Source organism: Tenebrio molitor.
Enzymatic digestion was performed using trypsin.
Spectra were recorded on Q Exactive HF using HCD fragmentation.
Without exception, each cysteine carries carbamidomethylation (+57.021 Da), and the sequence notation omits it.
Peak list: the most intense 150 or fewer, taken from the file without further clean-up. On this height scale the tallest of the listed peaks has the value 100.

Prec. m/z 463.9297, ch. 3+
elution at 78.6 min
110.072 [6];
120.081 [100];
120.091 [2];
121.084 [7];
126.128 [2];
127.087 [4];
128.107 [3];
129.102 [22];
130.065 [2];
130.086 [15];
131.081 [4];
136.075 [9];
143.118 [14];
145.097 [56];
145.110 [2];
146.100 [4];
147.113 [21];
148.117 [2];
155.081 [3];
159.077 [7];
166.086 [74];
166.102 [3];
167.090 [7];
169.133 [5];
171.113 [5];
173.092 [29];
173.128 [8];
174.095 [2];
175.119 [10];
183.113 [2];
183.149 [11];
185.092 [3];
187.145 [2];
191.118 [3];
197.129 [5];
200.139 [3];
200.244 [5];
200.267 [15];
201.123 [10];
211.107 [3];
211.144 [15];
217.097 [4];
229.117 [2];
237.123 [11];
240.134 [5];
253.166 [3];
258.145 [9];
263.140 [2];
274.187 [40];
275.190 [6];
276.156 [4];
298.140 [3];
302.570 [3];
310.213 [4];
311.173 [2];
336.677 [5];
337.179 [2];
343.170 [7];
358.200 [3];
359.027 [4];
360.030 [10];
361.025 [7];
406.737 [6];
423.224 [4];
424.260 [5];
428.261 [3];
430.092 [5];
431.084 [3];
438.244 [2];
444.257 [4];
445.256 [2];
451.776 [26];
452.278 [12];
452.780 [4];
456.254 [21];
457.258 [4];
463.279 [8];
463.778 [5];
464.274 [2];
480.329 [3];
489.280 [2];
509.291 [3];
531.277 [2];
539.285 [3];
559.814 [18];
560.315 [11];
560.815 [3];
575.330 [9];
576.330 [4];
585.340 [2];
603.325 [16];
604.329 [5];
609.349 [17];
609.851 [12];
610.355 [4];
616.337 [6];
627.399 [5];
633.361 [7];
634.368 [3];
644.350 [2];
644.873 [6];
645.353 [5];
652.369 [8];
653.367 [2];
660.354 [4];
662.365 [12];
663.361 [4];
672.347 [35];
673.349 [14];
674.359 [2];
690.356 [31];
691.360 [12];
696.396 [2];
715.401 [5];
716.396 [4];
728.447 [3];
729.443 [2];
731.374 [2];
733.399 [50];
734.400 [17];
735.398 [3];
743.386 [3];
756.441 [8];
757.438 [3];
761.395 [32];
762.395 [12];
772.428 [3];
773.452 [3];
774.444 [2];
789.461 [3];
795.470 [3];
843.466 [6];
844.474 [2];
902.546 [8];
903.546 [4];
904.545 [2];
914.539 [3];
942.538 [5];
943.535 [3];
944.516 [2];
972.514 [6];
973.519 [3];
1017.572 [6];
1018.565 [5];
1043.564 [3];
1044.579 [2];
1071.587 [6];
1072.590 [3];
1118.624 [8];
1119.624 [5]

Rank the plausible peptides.
TAVTDLRPLFEK
Confidence: 0.99

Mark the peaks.
120.081 → F immonium
121.084 → F immonium M+1
129.102 → y1-H2O
130.086 → y1-NH3
145.097 → a2
146.100 → a2 M+1
147.113 → y1
148.117 → y1 M+1
155.081 → b2-H2O
173.092 → b2
174.095 → b2 M+1
258.145 → y2-H2O
276.156 → y2
423.224 → y3
451.776 → y7++
452.278 → y7++ M+1
452.780 → y7++ M+2
480.329 → int. LRPL
509.291 → y8++
559.814 → y9++
560.315 → y9++ M+1
560.815 → y9++ M+2
609.349 → y10++
609.851 → y10++ M+1
610.355 → y10++ M+2
616.337 → y5-NH3
633.361 → y5
634.368 → y5 M+1
644.873 → y11++
772.428 → y6-NH3
789.461 → y6
902.546 → y7
903.546 → y7 M+1
904.545 → y7 M+2
1017.572 → y8
1118.624 → y9
1119.624 → y9 M+1

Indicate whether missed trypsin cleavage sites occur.
Count: 0.

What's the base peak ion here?
At m/z 120.081 the ion is F immonium, which denotes the immonium ion of phenylalanine.